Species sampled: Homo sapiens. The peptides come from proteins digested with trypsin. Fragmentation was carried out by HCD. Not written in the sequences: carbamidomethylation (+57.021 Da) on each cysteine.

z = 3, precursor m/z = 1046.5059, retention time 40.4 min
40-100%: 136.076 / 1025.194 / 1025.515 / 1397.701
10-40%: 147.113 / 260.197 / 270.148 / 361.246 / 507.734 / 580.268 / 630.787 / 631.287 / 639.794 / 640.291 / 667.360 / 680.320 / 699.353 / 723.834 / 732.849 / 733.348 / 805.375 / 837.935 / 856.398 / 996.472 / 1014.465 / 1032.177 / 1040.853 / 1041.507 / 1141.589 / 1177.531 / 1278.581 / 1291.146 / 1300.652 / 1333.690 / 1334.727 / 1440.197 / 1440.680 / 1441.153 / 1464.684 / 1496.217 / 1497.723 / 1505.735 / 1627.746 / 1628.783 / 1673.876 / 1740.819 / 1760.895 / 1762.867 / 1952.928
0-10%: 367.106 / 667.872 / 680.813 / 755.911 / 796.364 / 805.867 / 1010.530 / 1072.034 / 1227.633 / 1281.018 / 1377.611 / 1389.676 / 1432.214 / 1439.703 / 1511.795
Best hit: ANIRDNGDGTYTVSYLPDM(ox)SGRYTITIK (prob. 90%)
Modified residues: oxidation on M19
Chemical formula: C135H213N37O47S
Matched intensity: 61%
Cleavages seen: 13 of 27
From protein: Filamin-C (FLNC, Q14315)
Location: 1588-1615
Neutral mass: 3136.496 Da
Annotation:
immonium Y: 136.076
y1: 147.113
y2: 260.197
y3: 361.246
b10^2: 507.734
b11-H2O^2: 580.268
b12-H2O^2: 630.787
b12-NH3^2: 631.287
b12^2: 639.794
y12-CH4SO^2: 667.360
b13-H2O^2: 680.320
b13-NH3^2: 680.813
y12^2: 699.353
b14-H2O^2: 723.834
b14^2: 732.849
b14^2+i: 733.348
y13^2: 755.911
b15-H2O^2: 805.375
b15-NH3^2: 805.867
b8: 856.398
b10-H2O: 996.472
b10: 1014.465
precursor-NH3^3: 1040.853
y20^2: 1141.589
b11: 1177.531
b12: 1278.581
y11: 1300.652
y12: 1397.701
b26^2: 1439.703
b26^2+i: 1440.197
b14: 1464.684
b27^2: 1496.217
b15: 1627.746
y14: 1673.876
b16: 1740.819
y15: 1760.895
b18: 1952.928